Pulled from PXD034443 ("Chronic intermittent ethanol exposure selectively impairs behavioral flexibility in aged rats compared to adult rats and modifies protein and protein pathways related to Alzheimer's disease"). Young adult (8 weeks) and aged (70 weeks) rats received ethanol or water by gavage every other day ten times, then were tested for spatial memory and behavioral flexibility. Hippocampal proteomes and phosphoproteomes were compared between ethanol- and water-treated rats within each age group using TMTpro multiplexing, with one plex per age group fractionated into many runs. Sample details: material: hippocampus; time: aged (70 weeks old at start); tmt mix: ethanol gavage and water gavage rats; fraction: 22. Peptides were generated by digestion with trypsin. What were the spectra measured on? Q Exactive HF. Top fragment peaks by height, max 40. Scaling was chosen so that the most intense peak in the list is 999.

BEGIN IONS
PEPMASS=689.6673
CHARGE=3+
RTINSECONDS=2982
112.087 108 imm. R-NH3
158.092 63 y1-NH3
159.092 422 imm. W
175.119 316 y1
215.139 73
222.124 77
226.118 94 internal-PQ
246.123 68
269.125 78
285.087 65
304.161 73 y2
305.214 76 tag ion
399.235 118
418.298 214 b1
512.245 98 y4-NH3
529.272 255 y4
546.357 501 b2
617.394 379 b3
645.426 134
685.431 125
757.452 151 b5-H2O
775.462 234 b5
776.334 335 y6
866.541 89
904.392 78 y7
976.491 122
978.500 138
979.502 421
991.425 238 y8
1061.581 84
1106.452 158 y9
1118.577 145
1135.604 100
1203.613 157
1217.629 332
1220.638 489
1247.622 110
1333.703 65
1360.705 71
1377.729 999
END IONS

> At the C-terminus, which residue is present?
That is arginine (R).

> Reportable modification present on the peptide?
Yes. Reportable: a TMTpro tag on the N-terminus and carbamidomethylation on C11.

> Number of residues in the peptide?
Residue count: 15.

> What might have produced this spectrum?
[TMTpro]-LQAASWDSQSC[Carbamidomethyl]PQER
Confidence: very strong, 99%

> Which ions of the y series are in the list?
y1, y2, y4, y6, y7, y8 and y9.

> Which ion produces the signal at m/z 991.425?
Peak m/z 991.425 -> y8: the last 8 residues (SQSCPQER), charge 1+.